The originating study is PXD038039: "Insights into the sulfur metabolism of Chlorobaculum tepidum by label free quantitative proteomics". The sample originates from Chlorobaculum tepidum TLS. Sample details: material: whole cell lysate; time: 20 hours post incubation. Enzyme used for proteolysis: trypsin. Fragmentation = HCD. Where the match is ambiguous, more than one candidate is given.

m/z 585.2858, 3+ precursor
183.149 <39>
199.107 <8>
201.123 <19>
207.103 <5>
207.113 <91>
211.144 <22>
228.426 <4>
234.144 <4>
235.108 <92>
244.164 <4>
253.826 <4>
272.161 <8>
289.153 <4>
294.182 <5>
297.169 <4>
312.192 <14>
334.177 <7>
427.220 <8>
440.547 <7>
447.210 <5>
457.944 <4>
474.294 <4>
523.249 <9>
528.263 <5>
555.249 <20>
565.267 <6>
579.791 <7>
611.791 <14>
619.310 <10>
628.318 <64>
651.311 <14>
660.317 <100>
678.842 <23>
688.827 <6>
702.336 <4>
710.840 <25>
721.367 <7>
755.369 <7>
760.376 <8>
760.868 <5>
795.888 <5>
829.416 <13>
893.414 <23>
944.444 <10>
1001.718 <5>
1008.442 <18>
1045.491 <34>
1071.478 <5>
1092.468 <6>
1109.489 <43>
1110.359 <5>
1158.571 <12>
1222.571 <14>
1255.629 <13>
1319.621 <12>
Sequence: YAVTPLTDGDRPM[Oxidation]SSK (secure)
Molecular formula: C74H120N20O27S
Bond coverage: 11 of 15
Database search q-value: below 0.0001
Protein: Porin domain-containing protein (CT0893, Q8KE01)
Order taken from the database: G9-D10, P12-S14, S15-K16
Fragment assignments: int PL-CO at 183.149, int TP at 199.107, int VT at 201.123, a2 at 207.113, int PL at 211.144, y2 at 234.144, b2 at 235.108, int AVT at 272.161, int TPL-H2O at 294.182, int TPL at 312.192, b3 at 334.177, int PLTD at 427.220, y8^2 at 447.210, y10-CH4SO^2 at 523.249, y10^2 at 555.249, y5 at 565.267, y11-CH4SO^2 at 579.791, y11^2 at 611.791, y12-CH4SO^2 at 628.318, y12-H2O^2 at 651.311, y12^2 at 660.317, y13-CH4SO^2 at 678.842, y13^2 at 710.840, y6 at 721.367, y14^2 at 760.376, y15^2 at 795.888, y8-CH4SO at 829.416, y8 at 893.414, y9-CH4SO at 944.444, y9 at 1008.442, y10-CH4SO at 1045.491, y10-NH3 at 1092.468, y10 at 1109.489, y11-CH4SO at 1158.571, y11 at 1222.571, y12-CH4SO at 1255.629, y12 at 1319.621